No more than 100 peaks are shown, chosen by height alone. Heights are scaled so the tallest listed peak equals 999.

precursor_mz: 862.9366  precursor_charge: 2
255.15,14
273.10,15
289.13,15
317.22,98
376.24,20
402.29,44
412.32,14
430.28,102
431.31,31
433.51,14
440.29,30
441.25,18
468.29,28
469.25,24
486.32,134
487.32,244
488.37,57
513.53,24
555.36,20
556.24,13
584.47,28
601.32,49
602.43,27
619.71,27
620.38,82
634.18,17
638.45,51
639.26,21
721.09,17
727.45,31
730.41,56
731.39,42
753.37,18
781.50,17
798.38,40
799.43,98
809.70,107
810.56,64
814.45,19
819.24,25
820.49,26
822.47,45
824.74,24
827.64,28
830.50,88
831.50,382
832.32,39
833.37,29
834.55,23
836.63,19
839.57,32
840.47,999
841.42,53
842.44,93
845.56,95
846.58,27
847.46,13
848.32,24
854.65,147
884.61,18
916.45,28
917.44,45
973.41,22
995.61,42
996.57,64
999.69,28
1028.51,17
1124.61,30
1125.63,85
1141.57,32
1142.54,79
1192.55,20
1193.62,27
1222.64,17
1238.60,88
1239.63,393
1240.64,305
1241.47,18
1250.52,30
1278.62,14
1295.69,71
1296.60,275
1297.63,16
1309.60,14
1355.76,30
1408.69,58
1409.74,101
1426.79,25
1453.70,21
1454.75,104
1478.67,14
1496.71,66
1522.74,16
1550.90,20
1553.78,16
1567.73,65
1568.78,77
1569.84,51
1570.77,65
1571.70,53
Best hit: (tmt)-SLGPPQGEEDS(fo)VPR - 0.85
Calculated mass: 1723.8580 Da
Precursor mass error: +0.4 ppm
Bonds covered: 9 of 13
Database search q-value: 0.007
Precursor neutral mass: 1723.859 Da
Interpreted peaks:
  1239.63 b(10)
  1240.64 b(10) M+1
  487.32 b(3)
  486.32 y(4)
  809.70 b(6)
  430.28 b(2)
  317.22 b(1)
  842.44 y(7)-NH3
  1238.60 y(11)
  1295.69 y(12)
  810.56 b(6) M+1
  1408.69 y(13)
  488.37 b(3) M+1
  730.41 y(6)
  601.32 y(5)
  402.29 a(2)
  995.61 b(8)
  1141.57 y(10)
  431.31 b(2) M+1
  1124.61 b(9)
  584.47 b(4)
  468.29 y(4)-H2O
  916.45 y(8)
  1453.70 b(12)
  412.32 b(2)-H2O

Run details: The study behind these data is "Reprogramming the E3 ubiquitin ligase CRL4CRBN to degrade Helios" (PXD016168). The origin of the sample is Homo sapiens. Recorded for this sample: run type: fraction series; strain: Jurkat; material: cells; health: T-cell acute lymphoblastic leukemia cell line; time: 4 hours; tmt channels: vehicle (DMSO) x3, ALV1 1 µM, ALV2 1 µM; fraction: 8. Digest: trypsin. These are CID spectra acquired on Orbitrap Fusion Lumos. Fragment tolerance: 0.5 m/z.